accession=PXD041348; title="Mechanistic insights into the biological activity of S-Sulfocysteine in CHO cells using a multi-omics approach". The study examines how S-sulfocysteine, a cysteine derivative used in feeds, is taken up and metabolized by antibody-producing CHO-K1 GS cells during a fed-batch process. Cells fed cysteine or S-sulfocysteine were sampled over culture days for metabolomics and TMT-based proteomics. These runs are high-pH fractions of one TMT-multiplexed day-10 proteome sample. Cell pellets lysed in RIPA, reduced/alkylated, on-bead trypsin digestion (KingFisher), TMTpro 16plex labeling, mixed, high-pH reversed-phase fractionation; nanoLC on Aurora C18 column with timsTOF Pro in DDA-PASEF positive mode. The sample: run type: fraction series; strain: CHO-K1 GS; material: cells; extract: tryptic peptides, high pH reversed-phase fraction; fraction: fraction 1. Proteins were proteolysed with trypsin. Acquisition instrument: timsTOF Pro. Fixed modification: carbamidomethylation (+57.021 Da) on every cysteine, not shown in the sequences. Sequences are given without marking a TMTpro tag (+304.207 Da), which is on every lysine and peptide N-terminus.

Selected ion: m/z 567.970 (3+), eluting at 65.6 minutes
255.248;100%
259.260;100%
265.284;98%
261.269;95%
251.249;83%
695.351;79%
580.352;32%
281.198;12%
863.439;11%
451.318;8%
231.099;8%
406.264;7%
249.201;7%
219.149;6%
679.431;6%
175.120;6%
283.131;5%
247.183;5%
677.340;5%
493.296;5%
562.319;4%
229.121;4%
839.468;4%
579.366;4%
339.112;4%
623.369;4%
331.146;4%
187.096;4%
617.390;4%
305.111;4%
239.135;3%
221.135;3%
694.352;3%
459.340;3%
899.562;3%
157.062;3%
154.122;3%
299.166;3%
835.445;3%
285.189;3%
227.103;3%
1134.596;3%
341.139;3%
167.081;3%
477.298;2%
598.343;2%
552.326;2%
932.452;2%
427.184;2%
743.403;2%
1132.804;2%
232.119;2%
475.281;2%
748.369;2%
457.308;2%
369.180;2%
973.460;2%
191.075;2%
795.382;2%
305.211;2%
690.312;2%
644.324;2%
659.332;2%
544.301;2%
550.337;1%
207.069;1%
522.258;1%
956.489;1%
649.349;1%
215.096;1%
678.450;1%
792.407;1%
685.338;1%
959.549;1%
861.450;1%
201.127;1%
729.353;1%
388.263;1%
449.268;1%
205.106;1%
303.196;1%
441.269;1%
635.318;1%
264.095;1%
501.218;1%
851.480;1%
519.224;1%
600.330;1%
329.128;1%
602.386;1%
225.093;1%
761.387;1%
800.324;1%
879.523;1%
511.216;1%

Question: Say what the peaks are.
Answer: 451.32 -> y1, 580.35 -> y2, 679.43 -> y3, 839.47 -> y4, 406.26 -> b1, 493.30 -> b2, 695.35 -> b4, 792.41 -> b5, 863.44 -> b6, 475.28 -> b2-18, 562.32 -> b3-18, 677.34 -> b4-18, 552.33 -> a3, 835.45 -> a6, 329.13 -> internal PAC, 331.15 -> internal ACV

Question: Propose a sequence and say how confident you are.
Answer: TSSDPACVEK
Chance of being right: 99%